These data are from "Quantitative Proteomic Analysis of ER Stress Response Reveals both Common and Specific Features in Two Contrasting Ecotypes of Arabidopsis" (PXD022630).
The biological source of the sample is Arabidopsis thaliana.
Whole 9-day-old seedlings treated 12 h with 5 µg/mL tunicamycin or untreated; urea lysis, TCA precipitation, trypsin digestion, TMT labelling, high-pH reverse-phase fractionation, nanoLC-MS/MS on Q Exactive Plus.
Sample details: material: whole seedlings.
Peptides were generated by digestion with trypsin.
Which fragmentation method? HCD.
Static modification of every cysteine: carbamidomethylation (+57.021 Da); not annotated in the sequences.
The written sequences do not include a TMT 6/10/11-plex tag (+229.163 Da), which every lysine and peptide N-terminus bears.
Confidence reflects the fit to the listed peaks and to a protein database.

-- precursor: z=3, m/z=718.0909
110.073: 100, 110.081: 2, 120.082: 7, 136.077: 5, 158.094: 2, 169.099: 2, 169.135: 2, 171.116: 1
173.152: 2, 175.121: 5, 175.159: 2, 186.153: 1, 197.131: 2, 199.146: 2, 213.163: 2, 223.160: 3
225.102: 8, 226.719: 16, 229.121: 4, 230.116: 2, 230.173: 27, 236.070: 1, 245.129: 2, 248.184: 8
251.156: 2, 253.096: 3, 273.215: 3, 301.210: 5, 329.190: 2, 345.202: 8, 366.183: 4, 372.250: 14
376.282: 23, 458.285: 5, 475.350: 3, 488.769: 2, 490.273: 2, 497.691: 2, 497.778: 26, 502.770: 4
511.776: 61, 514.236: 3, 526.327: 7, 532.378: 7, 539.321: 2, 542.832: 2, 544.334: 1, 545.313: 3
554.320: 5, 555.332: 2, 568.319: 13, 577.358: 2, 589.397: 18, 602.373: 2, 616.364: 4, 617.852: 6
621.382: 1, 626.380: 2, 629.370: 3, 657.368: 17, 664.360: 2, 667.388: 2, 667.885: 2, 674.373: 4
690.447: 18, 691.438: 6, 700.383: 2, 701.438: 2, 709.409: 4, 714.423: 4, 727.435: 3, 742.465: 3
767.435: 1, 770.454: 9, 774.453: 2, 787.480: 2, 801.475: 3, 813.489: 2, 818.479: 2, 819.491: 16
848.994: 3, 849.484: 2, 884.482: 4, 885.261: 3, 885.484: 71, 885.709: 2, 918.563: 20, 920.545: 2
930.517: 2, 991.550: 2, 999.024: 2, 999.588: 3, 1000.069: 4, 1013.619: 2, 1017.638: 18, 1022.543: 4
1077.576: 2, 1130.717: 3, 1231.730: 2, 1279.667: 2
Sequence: AAPGMLDHIVVETGGVK (99%)
Error: +17.7 ppm | Intensity explained: 72% | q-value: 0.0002 | Precursor neutral mass: 2151.251 Da
Annotation:
110.073,imm. H
169.099,internal AP
199.146,internal VV
213.163,internal IV
223.160,internal HI-CO
225.102,internal DH-CO
229.121,internal LD
230.173,whole tag
251.156,internal HI
253.096,internal DH
273.215,a_1
301.210,b_1
366.183,internal LDH
372.250,b_2
376.282,y_1
475.350,y_2
502.770,b_8-H2O(2+)
511.776,b_8(2+)
514.236,internal PGMLD
526.327,b_4
532.378,y_3
568.319,b_9(2+)
589.397,y_4
617.852,b_10(2+)
629.370,a_5
657.368,b_5
667.388,b_11(2+)
667.885,b_11(2+)+i
690.447,y_5
742.465,a_6
770.454,b_6
801.475,y_6-H2O
819.491,y_6
885.484,b_7
918.563,y_7
1017.638,y_8
1022.543,b_8
1130.717,y_9